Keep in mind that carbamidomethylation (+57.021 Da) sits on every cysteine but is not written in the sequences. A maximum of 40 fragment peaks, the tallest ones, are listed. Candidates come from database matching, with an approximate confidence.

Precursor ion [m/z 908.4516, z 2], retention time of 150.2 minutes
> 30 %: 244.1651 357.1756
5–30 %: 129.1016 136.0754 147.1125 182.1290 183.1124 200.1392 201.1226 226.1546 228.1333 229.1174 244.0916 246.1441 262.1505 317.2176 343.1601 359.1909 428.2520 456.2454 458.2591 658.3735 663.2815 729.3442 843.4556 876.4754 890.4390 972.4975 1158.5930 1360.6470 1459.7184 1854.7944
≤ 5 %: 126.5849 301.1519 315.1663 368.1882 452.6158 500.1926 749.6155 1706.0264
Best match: LDQVSDSVEGQTVVDPK
Posterior probability: 99%
Chemical formula: C76H126N20O31
Calculated monoisotopic mass: 1814.8898 Da
Share of listed intensity explained: 80%
Cleavages seen: 11 of 16
Source protein: Pre-mRNA-processing factor 6 (TRIADDRAFT_51004, B3SA80)
Location: 243-259
Measured neutral mass: 1814.889 Da
Stretches of unproven order: L1-D2, S5-D6, S7-V8, G10-Q11, T12-V13
Peaks accounted for: 147.1125 -> y1, 244.1651 -> y2, 359.1909 -> y3, 458.2591 -> y4, 658.3735 -> y6, 843.4556 -> y8, 972.4975 -> y9, 1158.5930 -> y11, 1360.6470 -> y13, 1459.7184 -> y14, 229.1174 -> b2, 357.1756 -> b3, 456.2454 -> b4, 129.1016 -> y1-H2O, 226.1546 -> y2-H2O, 201.1226 -> a2, 428.2520 -> a4, 200.1392 -> int(QV-CO), 228.1333 -> int(QV), 244.0916 -> int(DQ), 315.1663 -> int(QVS), 343.1601 -> int(DQV)

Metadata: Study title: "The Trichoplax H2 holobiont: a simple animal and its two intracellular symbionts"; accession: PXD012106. This sample is of Trichoplax sp. H2 origin. Conditions of this sample: material: whole animals. The proteins had been digested by trypsin. Spectra from Q Exactive, fragmentation method HCD.